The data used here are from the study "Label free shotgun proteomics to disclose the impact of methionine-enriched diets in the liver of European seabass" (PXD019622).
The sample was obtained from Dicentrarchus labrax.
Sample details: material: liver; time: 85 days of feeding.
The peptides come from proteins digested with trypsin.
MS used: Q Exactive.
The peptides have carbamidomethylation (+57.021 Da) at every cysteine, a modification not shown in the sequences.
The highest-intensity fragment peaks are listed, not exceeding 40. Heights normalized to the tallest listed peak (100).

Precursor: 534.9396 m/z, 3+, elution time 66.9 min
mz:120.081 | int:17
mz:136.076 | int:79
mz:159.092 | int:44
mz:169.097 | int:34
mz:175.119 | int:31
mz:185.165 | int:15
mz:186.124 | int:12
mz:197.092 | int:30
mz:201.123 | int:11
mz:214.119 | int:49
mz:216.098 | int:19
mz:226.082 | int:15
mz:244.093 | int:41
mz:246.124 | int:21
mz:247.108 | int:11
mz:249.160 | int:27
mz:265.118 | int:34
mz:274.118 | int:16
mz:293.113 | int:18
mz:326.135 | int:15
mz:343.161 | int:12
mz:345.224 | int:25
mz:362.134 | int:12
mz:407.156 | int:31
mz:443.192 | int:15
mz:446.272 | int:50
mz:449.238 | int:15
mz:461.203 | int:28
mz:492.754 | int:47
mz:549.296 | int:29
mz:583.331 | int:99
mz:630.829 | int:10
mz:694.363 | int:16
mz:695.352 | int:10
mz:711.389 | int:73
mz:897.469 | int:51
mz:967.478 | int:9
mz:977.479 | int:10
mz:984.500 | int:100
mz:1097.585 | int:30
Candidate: VNEYLSWQHTGLR (prob. 0.99)
Chemical formula: C72H107N21O21
Calculated monoisotopic mass: 1601.7950 Da
Matched intensity: 86%
Backbone bonds with an ion: 10 of 12
Precursor neutral mass: 1601.797 Da
Order not fixed by the main ion series: V1-N2, G11-L12
Interpreted peaks: [(175.119, "y1"), (345.224, "y3"), (446.272, "y4"), (583.331, "y5"), (711.389, "y6"), (897.469, "y7"), (449.238, "y7 2+"), (984.500, "y8"), (492.754, "y8 2+"), (1097.585, "y9"), (549.296, "y9 2+"), (630.829, "y10 2+"), (695.352, "y11 2+"), (214.119, "b2"), (343.161, "b3"), (694.363, "y6-NH3"), (967.478, "y8-NH3"), (197.092, "b2-NH3"), (326.135, "b3-NH3"), (186.124, "a2"), (201.123, "internal-LS"), (216.098, "internal-NE-CO"), (226.082, "internal-NE-H2O"), (244.093, "internal-NE"), (246.124, "internal-SW-CO"), (265.118, "internal-EY-CO"), (274.118, "internal-SW"), (293.113, "internal-EY"), (407.156, "internal-NEY"), (136.076, "immonium Y"), (159.092, "immonium W")]